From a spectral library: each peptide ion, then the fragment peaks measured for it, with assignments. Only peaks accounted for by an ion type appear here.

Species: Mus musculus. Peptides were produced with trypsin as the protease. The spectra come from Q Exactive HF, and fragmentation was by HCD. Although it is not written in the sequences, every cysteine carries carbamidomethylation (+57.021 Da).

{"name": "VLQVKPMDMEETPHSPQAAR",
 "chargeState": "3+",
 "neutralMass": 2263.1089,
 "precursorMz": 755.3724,
 "mass": [175.118,185.164,213.159,235.118,242.148,341.218,344.127,432.225,542.306,629.334,733.249,766.391,848.872,849.379,863.448,964.502,1093.531,1696.735],
 "y": [51,40,36,33,26,100,26,12,51,42,11,11,15,26,78,12,7,10],
 "annotation": ["y1","a2","b2","internal-PH","internal-LQ","b3","internal-PMD","y8(2+)","y5","y6","internal-PMDMEE","y7","y15(2+)","y15(2+) 13C","y8","y9","y10","y15"]}
Est. probability: 0.99

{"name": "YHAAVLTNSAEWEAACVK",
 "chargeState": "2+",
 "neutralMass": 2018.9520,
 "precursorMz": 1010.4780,
 "mass": [129.101,136.075,147.112,209.102,273.133,301.128,372.164,406.208,443.201,477.245,514.277,542.270,548.284,655.349,677.316,1150.513,1264.548,1365.601,1478.694,1648.787,1719.835],
 "y": [43,6,7,6,19,100,45,12,44,8,5,33,11,9,6,7,7,26,25,10,10],
 "annotation": ["y1-H2O","immonium Y","y1","internal-HA","a2","b2","b3","y3","b4","y4","a5","b5","y5","b6","y6","y10","y11","y12","y13","y15","y16"]}
Est. probability: 0.99

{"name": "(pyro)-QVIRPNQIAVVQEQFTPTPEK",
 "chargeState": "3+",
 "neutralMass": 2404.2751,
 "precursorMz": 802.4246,
 "mass": [120.080,129.101,130.086,147.112,355.195,357.174,373.206,474.253,571.307,672.353,819.417,947.478,1076.517,1187.554,1204.572,1303.642,1402.715],
 "y": [37,66,24,37,7,11,100,8,76,46,23,12,30,12,24,25,7],
 "annotation": ["immonium F","y1-H2O","y1-NH3","y1","y3-H2O","internal-VQE","y3","y4","y5","y6","y7","y8","y9","y10-NH3","y10","y11","y12"]}
Est. probability: 0.99

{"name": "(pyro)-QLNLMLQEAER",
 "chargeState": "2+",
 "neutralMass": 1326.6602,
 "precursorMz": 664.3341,
 "mass": [158.092,175.118,197.127,200.138,225.122,228.132,242.149,304.159,311.171,339.165,375.198,424.253,452.249,504.239,583.288,614.284,615.271,632.297,745.380,876.420,989.506],
 "y": [5,30,20,7,16,5,2,7,3,100,10,24,34,15,3,4,7,27,55,44,8],
 "annotation": ["y1-NH3","y1","a2","internal-LN-CO","b2","internal-LN","internal-LQ","y2","a3","b3","y3","a4","b4","y4","b5","y5-H2O","y5-NH3","y5","y6","y7","y8"]}
Est. probability: 0.99